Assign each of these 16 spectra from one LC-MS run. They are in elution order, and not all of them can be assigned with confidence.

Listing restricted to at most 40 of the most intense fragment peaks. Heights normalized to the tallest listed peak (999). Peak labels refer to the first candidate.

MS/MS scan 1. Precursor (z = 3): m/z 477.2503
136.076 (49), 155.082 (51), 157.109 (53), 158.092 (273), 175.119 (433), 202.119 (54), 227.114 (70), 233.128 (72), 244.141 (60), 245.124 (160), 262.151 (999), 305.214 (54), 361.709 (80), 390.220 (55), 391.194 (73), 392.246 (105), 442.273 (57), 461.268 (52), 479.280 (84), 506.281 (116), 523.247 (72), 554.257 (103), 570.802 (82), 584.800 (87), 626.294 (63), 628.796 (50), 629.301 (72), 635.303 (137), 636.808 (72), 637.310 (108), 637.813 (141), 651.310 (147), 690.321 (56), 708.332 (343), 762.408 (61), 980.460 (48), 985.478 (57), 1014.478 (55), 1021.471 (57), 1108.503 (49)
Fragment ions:
| m/z | ion |
|---|---|
| 175.119 | y(1) |
| 262.151 | y(2) |
| 391.194 | y(3) |
| 554.257 | y(4) |
| 651.310 | y(5) |
| 708.332 | y(6) |
| 392.246 | b(1) |
| 479.280 | b(2) |
| 361.709 | b(4)^2 |
| 390.220 | b(5)^2 |
| 584.800 | b(8)^2 |
| 157.109 | y(1)-H2O |
| 158.092 | y(1)-NH3 |
| 244.141 | y(2)-H2O |
| 245.124 | y(2)-NH3 |
| 690.321 | y(6)-H2O |
| 1021.471 | y(9)-NH3 |
| 461.268 | b(2)-H2O |
| 762.408 | b(5)-NH3 |
| 155.082 | int GP |
| 136.076 | imm Y |
| 305.214 | whole tag |
Top candidate: (tmtpro)-SSSRGPYESR
Match confidence: confident, 99%
Other candidates: -
PTMs: a TMTpro tag on the N-terminus
Formula: C53[13C]7H97N17[15N]2O21
Monoisotopic mass: 1428.7282 Da
Backbone bonds with an ion: 8 of 9

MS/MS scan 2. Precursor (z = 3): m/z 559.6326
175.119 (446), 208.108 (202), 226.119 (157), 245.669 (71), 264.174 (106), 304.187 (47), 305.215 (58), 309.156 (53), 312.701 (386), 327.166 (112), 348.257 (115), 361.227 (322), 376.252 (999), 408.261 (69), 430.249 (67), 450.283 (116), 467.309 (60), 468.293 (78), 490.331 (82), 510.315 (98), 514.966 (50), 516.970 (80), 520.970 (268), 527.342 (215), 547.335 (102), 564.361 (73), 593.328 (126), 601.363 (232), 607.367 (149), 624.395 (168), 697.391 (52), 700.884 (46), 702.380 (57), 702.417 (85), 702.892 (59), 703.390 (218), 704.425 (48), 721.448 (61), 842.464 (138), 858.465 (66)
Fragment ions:
| m/z | ion |
|---|---|
| 175.119 | y(1) |
| 527.342 | y(4) |
| 264.174 | y(4)^2 |
| 624.395 | y(5) |
| 312.701 | y(5)^2 |
| 721.448 | y(6) |
| 361.227 | y(6)^2 |
| 376.252 | b(1) |
| 601.363 | b(3) |
| 702.417 | b(4) |
| 510.315 | y(4)-NH3 |
| 607.367 | y(5)-NH3 |
| 304.187 | y(5)-NH3^2 |
| 704.425 | y(6)-NH3 |
| 858.465 | b(6)-H3PO4 |
| 348.257 | a(1) |
| 226.119 | int PQ |
| 309.156 | int PQT-H2O |
| 327.166 | int PQT |
| 450.283 | int PPVR |
| 547.335 | int PPPVR |
| 305.215 | whole tag |
Top candidate: (tmtpro)-APQTSS(ph)PPPVRR
Match confidence: leaning, 80%
Other candidates: (tmtpro)-APQTS(ph)SPPPVRR, doubtful, 15%
Positional isomers that this scan does not fully resolve.

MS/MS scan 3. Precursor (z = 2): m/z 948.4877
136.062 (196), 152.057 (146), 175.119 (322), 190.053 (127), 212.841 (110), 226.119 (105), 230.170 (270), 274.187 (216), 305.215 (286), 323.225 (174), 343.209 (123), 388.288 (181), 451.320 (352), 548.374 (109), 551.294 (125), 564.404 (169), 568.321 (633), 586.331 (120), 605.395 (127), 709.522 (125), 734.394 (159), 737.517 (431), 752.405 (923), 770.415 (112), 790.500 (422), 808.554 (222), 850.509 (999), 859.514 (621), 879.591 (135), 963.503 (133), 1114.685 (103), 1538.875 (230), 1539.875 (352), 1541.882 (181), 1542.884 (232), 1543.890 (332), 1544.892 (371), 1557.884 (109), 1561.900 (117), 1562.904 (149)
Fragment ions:
| m/z | ion |
|---|---|
| 175.119 | y(1) |
| 274.187 | y(2) |
| 737.517 | b(1) |
| 808.554 | b(2) |
| 879.591 | b(3) |
| 343.209 | y(3)-H3PO4 |
| 568.321 | y(5)-H3PO4 |
| 752.405 | y(7)-H3PO4 |
| 709.522 | a(1) |
| 305.215 | whole tag |
Top candidate: (tmtpro)-K(tmtpro)AAS(ph)PSPQS(ph)VR
Match confidence: tentative, 60%
Other candidates: (tmtpro)-K(tmtpro)AAS(ph)PS(ph)PQSVR, doubtful, 35%; (tmtpro)-K(tmtpro)AASPS(ph)PQS(ph)VR, doubtful, 5%
Positional isomers that this scan does not fully resolve.

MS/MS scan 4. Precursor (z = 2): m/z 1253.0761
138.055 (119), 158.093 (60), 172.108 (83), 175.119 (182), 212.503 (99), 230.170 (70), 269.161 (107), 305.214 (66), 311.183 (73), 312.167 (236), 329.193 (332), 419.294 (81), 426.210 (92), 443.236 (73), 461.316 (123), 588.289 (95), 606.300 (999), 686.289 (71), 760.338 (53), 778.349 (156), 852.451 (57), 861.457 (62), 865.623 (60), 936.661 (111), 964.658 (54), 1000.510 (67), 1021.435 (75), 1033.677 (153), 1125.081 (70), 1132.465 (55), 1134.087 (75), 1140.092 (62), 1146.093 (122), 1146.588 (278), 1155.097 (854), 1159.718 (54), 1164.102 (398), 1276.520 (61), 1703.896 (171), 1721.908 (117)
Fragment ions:
| m/z | ion |
|---|---|
| 175.119 | y(1) |
| 329.193 | y(3) |
| 443.236 | y(4) |
| 606.300 | y(5) |
| 778.349 | y(7) |
| 1021.435 | y(9) |
| 461.316 | b(1) |
| 964.658 | b(3) |
| 158.093 | y(1)-NH3 |
| 311.183 | y(3)-H2O |
| 312.167 | y(3)-NH3 |
| 426.210 | y(4)-NH3 |
| 760.338 | y(7)-H2O |
| 1132.465 | y(10)-H2O |
| 1276.520 | y(12)-H3PO4 |
| 1033.677 | b(4)-H3PO4 |
| 865.623 | a(2) |
| 936.661 | a(3) |
| 305.214 | whole tag |
Top candidate: (tmtpro)-RK(tmtpro)AS(ph)GS(ph)ENEGDYNPGR
Match confidence: confident, 99%
Other candidates: -
PTMs: a TMTpro tag on the N-terminus, a TMTpro tag on K2, phosphorylation on S4 and phosphorylation on S6
Formula: C85[13C]14H161N27[15N]4O40P2
Monoisotopic mass: 2504.1343 Da
Backbone bonds with an ion: 8 of 15

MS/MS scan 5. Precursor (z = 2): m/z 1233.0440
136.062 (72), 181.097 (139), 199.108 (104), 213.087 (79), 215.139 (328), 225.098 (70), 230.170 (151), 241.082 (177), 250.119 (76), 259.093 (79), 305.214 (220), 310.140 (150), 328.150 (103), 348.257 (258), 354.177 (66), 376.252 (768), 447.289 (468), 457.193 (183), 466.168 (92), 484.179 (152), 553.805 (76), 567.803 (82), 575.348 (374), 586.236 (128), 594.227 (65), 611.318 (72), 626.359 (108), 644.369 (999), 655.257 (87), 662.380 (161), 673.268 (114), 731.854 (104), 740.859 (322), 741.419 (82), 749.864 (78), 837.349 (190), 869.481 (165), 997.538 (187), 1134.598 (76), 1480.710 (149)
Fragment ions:
| m/z | ion |
|---|---|
| 215.139 | y(2) |
| 376.252 | b(1) |
| 447.289 | b(2) |
| 575.348 | b(3) |
| 644.369 | b(4)-H3PO4 |
| 741.419 | b(5)-H3PO4 |
| 869.481 | b(6)-H3PO4 |
| 997.538 | b(7)-H3PO4 |
| 1134.598 | b(8)-H3PO4 |
| 1480.710 | b(12)-H3PO4 |
| 740.859 | b(12)-H3PO4^2 |
| 348.257 | a(1) |
| 181.097 | int PT-H2O |
| 199.108 | int PT |
| 213.087 | int DP |
| 225.098 | int HS |
| 241.082 | int EE-H2O |
| 259.093 | int EE |
| 310.140 | int PTE-H2O |
| 328.150 | int PTE |
| 354.177 | int PQQ |
| 457.193 | int PTEE |
| 586.236 | int PTEEE |
| 673.268 | int PTEEES |
| 305.214 | whole tag |
Top candidate: (tmtpro)-AAQS(ph)PQQHSSGDPTEEESPV
Match confidence: confident, 99%
Other candidates: -
PTMs: a TMTpro tag on the N-terminus and phosphorylation on S4
Formula: C92[13C]7H155N26[15N]2O43P
Monoisotopic mass: 2464.0716 Da
Backbone bonds with an ion: 4 of 19

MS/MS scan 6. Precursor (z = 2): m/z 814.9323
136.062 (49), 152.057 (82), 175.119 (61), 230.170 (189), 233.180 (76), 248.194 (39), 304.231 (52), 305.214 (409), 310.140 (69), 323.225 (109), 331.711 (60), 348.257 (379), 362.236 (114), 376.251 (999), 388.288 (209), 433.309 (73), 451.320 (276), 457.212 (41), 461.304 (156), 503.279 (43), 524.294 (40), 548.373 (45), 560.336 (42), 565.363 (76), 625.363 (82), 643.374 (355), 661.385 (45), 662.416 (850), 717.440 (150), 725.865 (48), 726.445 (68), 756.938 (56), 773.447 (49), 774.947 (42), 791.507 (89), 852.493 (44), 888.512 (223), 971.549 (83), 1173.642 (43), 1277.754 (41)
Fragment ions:
| m/z | ion |
|---|---|
| 451.320 | y(1) |
| 565.363 | y(2) |
| 662.416 | y(3) |
| 888.512 | y(5) |
| 376.251 | b(1) |
| 560.336 | b(3) |
| 433.309 | y(1)-H2O |
| 773.447 | y(4)-H2O |
| 971.549 | y(6)-H3PO4 |
| 643.374 | b(4)-H3PO4 |
| 348.257 | a(1) |
| 305.214 | whole tag |
Top candidate: (tmtpro)-APST(ph)PEPNK(tmtpro)
Match confidence: confident, 99%
Other candidates: -
PTMs: a TMTpro tag on the N-terminus, phosphorylation on T4 and a TMTpro tag on K9
Formula: C56[13C]14H116N13[15N]4O24P
Monoisotopic mass: 1627.8468 Da
Backbone bonds with an ion: 6 of 8

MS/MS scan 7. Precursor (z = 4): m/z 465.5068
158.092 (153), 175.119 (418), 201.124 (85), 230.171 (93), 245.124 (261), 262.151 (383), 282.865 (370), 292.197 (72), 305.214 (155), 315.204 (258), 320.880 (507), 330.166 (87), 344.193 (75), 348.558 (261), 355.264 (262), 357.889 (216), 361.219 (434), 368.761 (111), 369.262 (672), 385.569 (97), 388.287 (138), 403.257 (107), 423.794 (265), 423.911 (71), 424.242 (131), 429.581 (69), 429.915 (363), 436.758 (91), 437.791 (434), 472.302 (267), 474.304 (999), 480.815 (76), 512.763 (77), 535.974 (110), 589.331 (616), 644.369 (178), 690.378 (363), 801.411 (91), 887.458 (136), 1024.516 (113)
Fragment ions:
| m/z | ion |
|---|---|
| 175.119 | y(1) |
| 262.151 | y(2) |
| 361.219 | y(3) |
| 474.304 | y(4) |
| 589.331 | y(5) |
| 690.378 | y(6) |
| 369.262 | b(1)^2 |
| 437.791 | b(2)^2 |
| 292.197 | b(2)^3 |
| 158.092 | y(1)-NH3 |
| 245.124 | y(2)-NH3 |
| 344.193 | y(3)-NH3 |
| 801.411 | y(7)-NH3 |
| 887.458 | y(8)-H3PO4 |
| 1024.516 | y(9)-H3PO4 |
| 512.763 | y(9)-H3PO4^2 |
| 472.302 | b(3)-H3PO4^2 |
| 644.369 | b(6)-H3PO4^2 |
| 330.166 | int TDL |
| 305.214 | whole tag |
Top candidate: (tmtpro)-K(tmtpro)HS(ph)QTDLVSR
Match confidence: confident, 99%
Other candidates: -
PTMs: a TMTpro tag on the N-terminus, a TMTpro tag on K1 and phosphorylation on S3
Formula: C64[13C]14H134N19[15N]4O26P
Monoisotopic mass: 1857.9959 Da
Backbone bonds with an ion: 8 of 9

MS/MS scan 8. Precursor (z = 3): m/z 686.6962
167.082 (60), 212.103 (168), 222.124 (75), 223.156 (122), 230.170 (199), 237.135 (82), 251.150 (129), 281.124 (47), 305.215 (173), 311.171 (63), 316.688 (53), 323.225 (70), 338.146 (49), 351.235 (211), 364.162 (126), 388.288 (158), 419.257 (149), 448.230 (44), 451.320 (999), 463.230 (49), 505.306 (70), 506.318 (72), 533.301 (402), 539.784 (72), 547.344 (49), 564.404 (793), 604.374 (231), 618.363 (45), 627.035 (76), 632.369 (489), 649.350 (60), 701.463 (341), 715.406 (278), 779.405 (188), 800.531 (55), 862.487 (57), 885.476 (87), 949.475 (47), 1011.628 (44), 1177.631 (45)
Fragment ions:
| m/z | ion |
|---|---|
| 451.320 | y(1) |
| 564.404 | y(2) |
| 701.463 | y(3) |
| 351.235 | y(3)^2 |
| 800.531 | y(4) |
| 1011.628 | y(6) |
| 506.318 | y(6)^2 |
| 419.257 | b(1) |
| 533.301 | b(2) |
| 632.369 | b(3) |
| 779.405 | b(4) |
| 715.406 | b(4)-CH4SO |
| 949.475 | b(6)-H3PO4 |
| 505.306 | a(2) |
| 604.374 | a(3) |
| 212.103 | int PN |
| 223.156 | int HL-CO |
| 237.135 | int VH |
| 251.150 | int HL |
| 311.171 | int PNV |
| 448.230 | int PNVH |
| 305.215 | whole tag |
Top candidate: (tmtpro)-NNVM(ox)TS(ph)PNVHLK(tmtpro)
Match confidence: fairly confident, 90%
Other candidates: (tmtpro)-NNVM(ox)T(ph)SPNVHLK(tmtpro), doubtful, 10%
Positional isomers that this scan does not fully resolve.
PTMs: a TMTpro tag on the N-terminus, oxidation on M4, phosphorylation on S6 and a TMTpro tag on K12
Formula: C73[13C]14H147N20[15N]4O28PS
Monoisotopic mass: 2057.0626 Da
Backbone bonds with an ion: 9 of 11

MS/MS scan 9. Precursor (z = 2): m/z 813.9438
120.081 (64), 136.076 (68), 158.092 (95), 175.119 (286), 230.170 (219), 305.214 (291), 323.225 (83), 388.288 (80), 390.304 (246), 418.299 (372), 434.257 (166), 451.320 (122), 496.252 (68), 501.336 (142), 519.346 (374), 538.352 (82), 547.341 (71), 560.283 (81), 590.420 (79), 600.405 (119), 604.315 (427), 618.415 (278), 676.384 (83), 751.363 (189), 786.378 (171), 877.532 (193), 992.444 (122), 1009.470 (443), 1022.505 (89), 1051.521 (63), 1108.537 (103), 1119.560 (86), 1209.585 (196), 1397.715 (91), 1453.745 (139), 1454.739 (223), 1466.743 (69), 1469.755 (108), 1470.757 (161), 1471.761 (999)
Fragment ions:
| m/z | ion |
|---|---|
| 175.119 | y(1) |
| 496.252 | y(4) |
| 1009.470 | y(9) |
| 1108.537 | y(10) |
| 1209.585 | y(11) |
| 418.299 | b(1) |
| 519.346 | b(2) |
| 618.415 | b(3) |
| 158.092 | y(1)-NH3 |
| 992.444 | y(9)-NH3 |
| 501.336 | b(2)-H2O |
| 600.405 | b(3)-H2O |
| 390.304 | a(1) |
| 590.420 | a(3) |
| 120.081 | imm F |
| 305.214 | whole tag |
Top candidate: (tmtpro)-LTVPSSQNSSFR
Match confidence: fairly confident, 90%
Other candidates: -
PTMs: a TMTpro tag on the N-terminus
Formula: C64[13C]7H116N18[15N]2O23
Monoisotopic mass: 1625.8698 Da
Backbone bonds with an ion: 5 of 11

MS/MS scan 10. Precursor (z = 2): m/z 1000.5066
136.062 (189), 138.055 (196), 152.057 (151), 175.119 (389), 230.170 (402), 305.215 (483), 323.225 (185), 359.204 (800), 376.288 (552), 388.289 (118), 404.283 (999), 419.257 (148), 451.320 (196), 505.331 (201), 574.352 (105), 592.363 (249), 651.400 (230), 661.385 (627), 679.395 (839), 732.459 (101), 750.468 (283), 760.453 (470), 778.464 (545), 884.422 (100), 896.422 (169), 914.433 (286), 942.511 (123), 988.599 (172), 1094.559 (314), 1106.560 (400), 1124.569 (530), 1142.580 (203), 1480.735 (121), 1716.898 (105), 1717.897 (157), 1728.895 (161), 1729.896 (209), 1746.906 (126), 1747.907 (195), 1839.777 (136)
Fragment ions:
| m/z | ion |
|---|---|
| 175.119 | y(1) |
| 359.204 | y(3) |
| 404.283 | b(1) |
| 505.331 | b(2) |
| 592.363 | b(3) |
| 679.395 | b(4) |
| 778.464 | b(5) |
| 988.599 | b(7) |
| 914.433 | y(10)-H3PO4 |
| 1124.569 | y(12)-H3PO4 |
| 574.352 | b(3)-H2O |
| 661.385 | b(4)-H2O |
| 760.453 | b(5)-H2O |
| 376.288 | a(1) |
| 651.400 | a(4) |
| 750.468 | a(5) |
| 305.215 | whole tag |
Top candidate: (tmtpro)-VTSSVPLPSGGTSS(ph)PSR
Match confidence: leaning, 70%
Other candidates: (tmtpro)-VTSSVPLPS(ph)GGTSSPSR, doubtful, 15%; (tmtpro)-VTSSVPLPSGGTS(ph)SPSR, doubtful, 10%; (tmtpro)-VTSSVPLPSGGT(ph)SSPSR, doubtful, 5%
Positional isomers that this scan does not fully resolve.

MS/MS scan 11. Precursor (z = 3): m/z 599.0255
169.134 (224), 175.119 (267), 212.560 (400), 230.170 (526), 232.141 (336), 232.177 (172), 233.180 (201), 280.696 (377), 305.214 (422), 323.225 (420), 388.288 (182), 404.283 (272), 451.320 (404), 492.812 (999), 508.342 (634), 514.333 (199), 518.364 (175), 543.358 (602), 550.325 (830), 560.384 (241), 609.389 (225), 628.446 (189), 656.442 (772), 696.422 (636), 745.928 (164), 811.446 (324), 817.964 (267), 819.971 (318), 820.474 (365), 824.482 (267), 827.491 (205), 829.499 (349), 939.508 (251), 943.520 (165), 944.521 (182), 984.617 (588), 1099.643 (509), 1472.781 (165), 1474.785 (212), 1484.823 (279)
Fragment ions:
| m/z | ion |
|---|---|
| 451.320 | y(1) |
| 508.342 | y(2) |
| 609.389 | y(3) |
| 696.422 | y(4) |
| 811.446 | y(5) |
| 404.283 | b(1) |
| 560.384 | b(2) |
| 280.696 | b(2)^2 |
| 984.617 | b(6) |
| 492.812 | b(6)^2 |
| 1099.643 | b(7) |
| 550.325 | b(7)^2 |
| 543.358 | b(2)-NH3 |
| 656.442 | b(3)-NH3 |
| 305.214 | whole tag |
Top candidate: (tmtpro)-VRLPVDDSTGK(tmtpro)
Match confidence: confident, 99%
Other candidates: -
PTMs: a TMTpro tag on the N-terminus and a TMTpro tag on K11
Formula: C66[13C]14H137N17[15N]4O24
Monoisotopic mass: 1794.0496 Da
Backbone bonds with an ion: 7 of 10

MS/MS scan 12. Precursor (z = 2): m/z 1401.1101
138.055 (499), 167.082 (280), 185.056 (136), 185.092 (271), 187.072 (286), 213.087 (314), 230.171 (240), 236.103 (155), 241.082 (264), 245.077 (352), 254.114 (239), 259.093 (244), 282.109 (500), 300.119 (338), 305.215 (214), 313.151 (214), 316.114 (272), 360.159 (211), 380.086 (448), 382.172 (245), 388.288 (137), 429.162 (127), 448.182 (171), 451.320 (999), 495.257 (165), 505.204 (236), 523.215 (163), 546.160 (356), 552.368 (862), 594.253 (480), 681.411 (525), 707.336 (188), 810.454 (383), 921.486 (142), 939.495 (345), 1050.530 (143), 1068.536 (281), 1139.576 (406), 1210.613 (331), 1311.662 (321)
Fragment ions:
| m/z | ion |
|---|---|
| 451.320 | y(1) |
| 552.368 | y(2) |
| 681.411 | y(3) |
| 810.454 | y(4) |
| 939.495 | y(5) |
| 1068.536 | y(6) |
| 1139.576 | y(7) |
| 1210.613 | y(8) |
| 1311.662 | y(9) |
| 185.092 | b(2) |
| 300.119 | b(3) |
| 429.162 | b(4) |
| 921.486 | y(5)-H2O |
| 1050.530 | y(6)-H2O |
| 167.082 | b(2)-H2O |
| 282.109 | b(3)-H2O |
| 187.072 | int AD |
| 213.087 | int PD |
| 241.082 | int EE-H2O |
| 245.077 | int DE |
| 259.093 | int EE |
| 313.151 | int PSGA |
| 316.114 | int ADE |
| 380.086 | int PDS(ph) |
| 305.215 | whole tag |
Top candidate: (ac)-AADEEPDS(ph)PSGALQTAAEEEETK(tmtpro)
Match confidence: fairly confident, 85%
Other candidates: (ac)-AADEEPDSPS(ph)GALQTAAEEEETK(tmtpro), doubtful, 10%
Positional isomers that this scan does not fully resolve.
PTMs: acetylation on the N-terminus, phosphorylation on S8 and a TMTpro tag on K23
Formula: C106[13C]7H179N26[15N]2O52P
Monoisotopic mass: 2800.2136 Da
Backbone bonds with an ion: 12 of 22

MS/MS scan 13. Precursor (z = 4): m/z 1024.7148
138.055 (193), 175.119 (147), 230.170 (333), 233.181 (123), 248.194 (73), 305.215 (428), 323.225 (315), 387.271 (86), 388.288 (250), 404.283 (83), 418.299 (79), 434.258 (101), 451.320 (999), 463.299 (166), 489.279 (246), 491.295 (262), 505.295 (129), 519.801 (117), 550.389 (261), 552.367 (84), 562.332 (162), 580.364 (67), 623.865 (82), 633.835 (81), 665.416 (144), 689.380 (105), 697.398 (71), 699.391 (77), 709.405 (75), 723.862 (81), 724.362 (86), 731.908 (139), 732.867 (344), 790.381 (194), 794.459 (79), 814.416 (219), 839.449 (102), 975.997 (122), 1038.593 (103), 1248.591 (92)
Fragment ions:
| m/z | ion |
|---|---|
| 451.320 | y(1) |
| 580.364 | y(2) |
| 709.405 | y(3) |
| 633.835 | y(8)^2 |
| 491.295 | b(1) |
| 562.332 | b(2) |
| 699.391 | b(3) |
| 814.416 | b(4) |
| 623.865 | b(5)^2 |
| 697.398 | b(6)^2 |
| 732.867 | y(10)-H3PO4^2 |
| 790.381 | y(11)-H3PO4^2 |
| 731.908 | b(7)-H3PO4^2 |
| 463.299 | a(1) |
| 305.215 | whole tag |
Top candidate: (tmtpro)-WAHDK(tmtpro)FS(ph)GEEGEIEDDES(ph)GTENREEK(tmtpro)
Match confidence: fairly confident, 90%
Other candidates: (tmtpro)-WAHDK(tmtpro)FS(ph)GEEGEIEDDESGT(ph)ENREEK(tmtpro), doubtful, 5%
Positional isomers that this scan does not fully resolve.
PTMs: a TMTpro tag on the N-terminus, a TMTpro tag on K5, phosphorylation on S7, phosphorylation on S18 and a TMTpro tag on K26
Formula: C149[13C]21H260N38[15N]6O68P2
Monoisotopic mass: 4094.8241 Da
Backbone bonds with an ion: 10 of 25

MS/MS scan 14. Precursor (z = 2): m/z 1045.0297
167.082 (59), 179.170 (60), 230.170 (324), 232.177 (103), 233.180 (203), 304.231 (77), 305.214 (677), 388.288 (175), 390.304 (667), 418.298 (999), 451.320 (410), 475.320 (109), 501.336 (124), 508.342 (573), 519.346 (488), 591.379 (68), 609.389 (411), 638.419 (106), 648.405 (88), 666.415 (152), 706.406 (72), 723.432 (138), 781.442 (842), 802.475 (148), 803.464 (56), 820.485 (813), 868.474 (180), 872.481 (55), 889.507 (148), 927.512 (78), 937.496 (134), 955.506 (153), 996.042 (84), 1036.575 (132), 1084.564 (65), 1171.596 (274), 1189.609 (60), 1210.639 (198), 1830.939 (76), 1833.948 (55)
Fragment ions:
| m/z | ion |
|---|---|
| 451.320 | y(1) |
| 508.342 | y(2) |
| 609.389 | y(3) |
| 723.432 | y(4) |
| 820.485 | y(5) |
| 418.298 | b(1) |
| 519.346 | b(2) |
| 666.415 | b(3) |
| 781.442 | b(4) |
| 868.474 | b(5) |
| 955.506 | b(6) |
| 591.379 | y(3)-H2O |
| 706.406 | y(4)-NH3 |
| 802.475 | y(5)-H2O |
| 803.464 | y(5)-NH3 |
| 889.507 | y(6)-H3PO4 |
| 1036.575 | y(7)-H3PO4 |
| 1210.639 | y(9)-H3PO4 |
| 501.336 | b(2)-H2O |
| 648.405 | b(3)-H2O |
| 937.496 | b(6)-H2O |
| 1084.564 | b(7)-H2O |
| 1171.596 | b(8)-H3PO4 |
| 390.304 | a(1) |
| 638.419 | a(3) |
| 927.512 | a(6) |
| 996.042 | precursor-H3PO4^2 |
| 305.214 | whole tag |
Top candidate: (tmtpro)-LTFDSSFS(ph)PNTGK(tmtpro)
Match confidence: confident, 99%
Other candidates: -
PTMs: a TMTpro tag on the N-terminus, phosphorylation on S8 and a TMTpro tag on K13
Formula: C78[13C]14H144N17[15N]4O31P
Monoisotopic mass: 2088.0426 Da
Backbone bonds with an ion: 11 of 12

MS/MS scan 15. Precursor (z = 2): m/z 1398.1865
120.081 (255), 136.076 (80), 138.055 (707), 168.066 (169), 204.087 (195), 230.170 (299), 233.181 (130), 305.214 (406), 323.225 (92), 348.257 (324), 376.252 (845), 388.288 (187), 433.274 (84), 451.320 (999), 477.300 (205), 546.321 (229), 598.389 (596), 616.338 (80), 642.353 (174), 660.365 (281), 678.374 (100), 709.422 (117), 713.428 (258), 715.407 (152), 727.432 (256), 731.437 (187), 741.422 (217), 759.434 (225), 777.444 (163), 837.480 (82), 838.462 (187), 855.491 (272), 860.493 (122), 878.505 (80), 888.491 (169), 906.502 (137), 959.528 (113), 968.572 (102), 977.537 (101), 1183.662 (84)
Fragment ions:
| m/z | ion |
|---|---|
| 451.320 | y(1) |
| 598.389 | y(2) |
| 727.432 | y(3) |
| 855.491 | y(4) |
| 968.572 | y(5) |
| 1183.662 | y(7) |
| 376.252 | b(1) |
| 477.300 | b(2) |
| 709.422 | y(3)-H2O |
| 837.480 | y(4)-H2O |
| 838.462 | y(4)-NH3 |
| 546.321 | b(3)-H3PO4 |
| 660.365 | b(4)-H3PO4 |
| 759.434 | b(5)-H3PO4 |
| 906.502 | b(6)-H3PO4 |
| 977.537 | b(7)-H3PO4 |
| 348.257 | a(1) |
| 120.081 | imm F |
| 305.214 | whole tag |
Top candidate: (tmtpro)-ATS(ph)NVFAM(ox)FDQSQIQEFK(tmtpro)
Match confidence: confident, 98%
Other candidates: -
PTMs: a TMTpro tag on the N-terminus, phosphorylation on S3, oxidation on M8 and a TMTpro tag on K18
Formula: C109[13C]14H190N25[15N]4O40PS
Monoisotopic mass: 2794.3534 Da
Backbone bonds with an ion: 8 of 17

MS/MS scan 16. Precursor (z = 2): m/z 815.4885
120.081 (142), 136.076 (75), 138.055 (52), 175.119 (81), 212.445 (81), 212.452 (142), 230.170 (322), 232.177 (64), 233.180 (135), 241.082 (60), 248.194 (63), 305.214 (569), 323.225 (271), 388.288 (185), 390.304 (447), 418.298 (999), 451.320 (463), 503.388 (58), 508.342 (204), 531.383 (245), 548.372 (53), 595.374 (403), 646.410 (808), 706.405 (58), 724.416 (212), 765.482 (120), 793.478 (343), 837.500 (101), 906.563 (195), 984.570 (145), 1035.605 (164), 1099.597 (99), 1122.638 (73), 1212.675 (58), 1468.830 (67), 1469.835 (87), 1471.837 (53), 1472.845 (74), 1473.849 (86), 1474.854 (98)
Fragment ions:
| m/z | ion |
|---|---|
| 451.320 | y(1) |
| 508.342 | y(2) |
| 595.374 | y(3) |
| 724.416 | y(4) |
| 837.500 | y(5) |
| 984.570 | y(6) |
| 1099.597 | y(7) |
| 1212.675 | y(8) |
| 418.298 | b(1) |
| 531.383 | b(2) |
| 646.410 | b(3) |
| 793.478 | b(4) |
| 906.563 | b(5) |
| 1035.605 | b(6) |
| 1122.638 | b(7) |
| 706.405 | y(4)-H2O |
| 390.304 | a(1) |
| 503.388 | a(2) |
| 765.482 | a(4) |
| 120.081 | imm F |
| 305.214 | whole tag |
Top candidate: (tmtpro)-LIDFLESGK(tmtpro)
Match confidence: confident, 99%
Other candidates: -
PTMs: a TMTpro tag on the N-terminus and a TMTpro tag on K9
Formula: C63[13C]14H126N12[15N]4O21
Monoisotopic mass: 1628.9635 Da
Backbone bonds with an ion: 8 of 8

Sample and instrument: This one is from Mus musculus. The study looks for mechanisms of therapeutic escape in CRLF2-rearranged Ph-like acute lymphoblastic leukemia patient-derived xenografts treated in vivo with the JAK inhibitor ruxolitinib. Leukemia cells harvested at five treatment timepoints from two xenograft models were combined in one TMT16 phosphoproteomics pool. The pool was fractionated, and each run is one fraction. The sample: run type: fraction series; material: leukemia cells from xenograft; health: CRLF2-rearranged Ph-like B-cell acute lymphoblastic leukemia; treatment: ruxolitinib in vivo; extract: TiO2 phosphopeptide enrichment; mixed channels: ruxolitinib 0, 3, 7, 28, 56 days in two xenograft models; fraction: 20. Proteins were cut into peptides with trypsin. Acquisition: HCD on Q Exactive HF.